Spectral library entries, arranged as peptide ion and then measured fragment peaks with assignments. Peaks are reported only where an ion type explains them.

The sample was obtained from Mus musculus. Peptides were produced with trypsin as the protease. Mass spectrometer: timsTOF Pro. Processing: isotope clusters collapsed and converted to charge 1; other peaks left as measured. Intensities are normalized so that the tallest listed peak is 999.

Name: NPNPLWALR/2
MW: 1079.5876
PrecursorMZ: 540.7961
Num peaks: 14
271.1736 45 y2-NH3
309.1135 142 b3-NH3
326.1432 56 b3
342.2108 38 y3-NH3
359.2376 39 y3
378.2249 82 y6(2+)
532.2853 45 parent-NH3(2+)
545.3132 232 y4
608.3110 48 int(PNPLW)
755.4568 999 y6
776.3667 50 b7-NH3
852.4717 34 y7-NH3
869.4938 165 y7
966.5393 115 y8
Confidence: 99%

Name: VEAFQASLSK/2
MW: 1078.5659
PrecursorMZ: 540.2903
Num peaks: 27
201.1212 29 a2
229.1164 69 b2
234.1416 20 y2
272.1551 30 a3
276.1318 45 int(FQ)
282.1428 11 b3-H2O
300.1538 46 b3
347.1695 107 int(AFQ)
347.2263 52 y3
418.2065 36 int(AFQA)
434.2022 22 int(FQAS)
434.2587 167 y4
447.2210 22 b4
487.2858 32 y5-H2O
505.2974 311 y5
615.3419 61 y6-H2O
616.3269 221 y6-NH3
633.3547 367 y6
762.4158 13 y7-H2O
763.3954 30 y7-NH3
780.4254 521 y7
833.4530 30 y8-H2O
834.4469 59 y8-NH3
851.4620 999 y8
962.4927 87 y9-H2O
980.5051 428 y9
1079.5676 47 parent
Confidence: 99%

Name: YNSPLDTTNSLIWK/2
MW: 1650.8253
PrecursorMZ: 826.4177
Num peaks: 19
261.0847 93 b2-NH3
278.1121 69 b2
326.1702 110 int(PLD)
333.1894 155 y2
347.1286 49 b3-H2O
365.1432 87 b3
413.1984 57 int(SPLD)
559.3595 31 y4
575.2802 46 b5
646.3903 66 y5
861.4791 138 y7
962.5237 216 y8
1077.5599 254 y9
1190.6511 83 y10
1270.6554 41 y11-NH3
1287.6951 999 y11
1356.7100 252 y12-H2O
1374.7183 85 y12
1470.7563 39 y13-H2O
Confidence: 99%

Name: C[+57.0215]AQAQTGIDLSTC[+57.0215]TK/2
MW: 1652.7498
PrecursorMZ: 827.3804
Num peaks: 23
248.1618 73 y2
360.1309 963 b3
408.1888 402 y3
414.1377 133 b4-NH3
431.1681 591 b4
509.2307 120 y4
542.2006 209 b5-NH3
559.2233 544 b5
596.2674 999 y5
642.2618 185 b6-H2O
643.2446 110 b6-NH3
702.8304 190 y13-H2O(2+)
709.3527 266 y6
747.3609 214 y14(2+)
824.3776 470 y7
937.4587 144 y8
977.4464 89 y9-NH3
994.4736 811 y9
1095.5269 916 y10
1205.5822 131 y11-H2O
1223.5938 527 y11
1294.6163 346 y12
1422.6802 239 y13
Confidence: 99%

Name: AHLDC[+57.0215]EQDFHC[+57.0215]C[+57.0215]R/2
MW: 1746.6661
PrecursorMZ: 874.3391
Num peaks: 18
322.1854 35 b3
437.2106 24 b4
495.1761 35 y3
597.2413 17 b5
632.2386 29 y4
726.2864 17 b6
779.3068 46 y5
894.3309 21 y6
969.3728 27 b8
1022.3888 14 y7
1116.4467 11 b9
1151.4377 13 y8
1311.4668 13 y9
1426.4888 32 y10
1539.5778 113 y11
1658.6412 12 y12-H2O
1676.6310 41 y12
1747.6700 999 parent
Confidence: 99%